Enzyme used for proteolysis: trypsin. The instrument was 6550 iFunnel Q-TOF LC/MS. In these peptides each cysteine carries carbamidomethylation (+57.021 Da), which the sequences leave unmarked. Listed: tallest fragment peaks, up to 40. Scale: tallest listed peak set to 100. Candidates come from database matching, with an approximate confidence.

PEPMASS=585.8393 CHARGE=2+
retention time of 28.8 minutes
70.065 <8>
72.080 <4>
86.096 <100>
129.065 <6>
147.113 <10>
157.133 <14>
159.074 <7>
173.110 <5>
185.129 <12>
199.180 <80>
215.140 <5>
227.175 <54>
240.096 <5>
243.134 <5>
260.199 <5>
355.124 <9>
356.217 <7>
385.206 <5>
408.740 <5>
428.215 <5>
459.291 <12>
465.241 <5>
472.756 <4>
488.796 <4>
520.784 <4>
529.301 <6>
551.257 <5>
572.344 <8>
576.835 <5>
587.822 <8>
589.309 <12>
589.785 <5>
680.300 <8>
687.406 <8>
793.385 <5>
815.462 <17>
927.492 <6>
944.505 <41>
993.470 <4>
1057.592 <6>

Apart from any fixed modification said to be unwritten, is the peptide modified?
Nope.

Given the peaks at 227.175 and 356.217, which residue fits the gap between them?
Gap: 129.042 | Match: glutamate (E) | Residue mass: 129.043

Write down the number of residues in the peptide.
10 amino acid residues.

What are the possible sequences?
ILEQDLAQLK
Assignment confidence: 99%

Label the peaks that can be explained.
86.096 L/I immonium | 147.113 y1 | 157.133 internal LA-CO | 185.129 internal LA | 199.180 a2 | 215.140 internal LE-CO | 227.175 b2 | 243.134 internal LE | 260.199 y2 | 356.217 b3 | 428.215 internal QDLA | 459.291 y4 | 472.756 y8^2 | 520.784 y9-NH3^2 | 529.301 y9^2 | 576.835 p-H2O^2 | 687.406 y6 | 815.462 y7 | 927.492 y8-NH3 | 944.505 y8 | 1057.592 y9

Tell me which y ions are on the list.
y1, y2, y4, y6, y7, y8 and y9.

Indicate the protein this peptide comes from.
Alanine--tRNA ligase (alaS, A0A7L9GFM4), residues 375 to 384.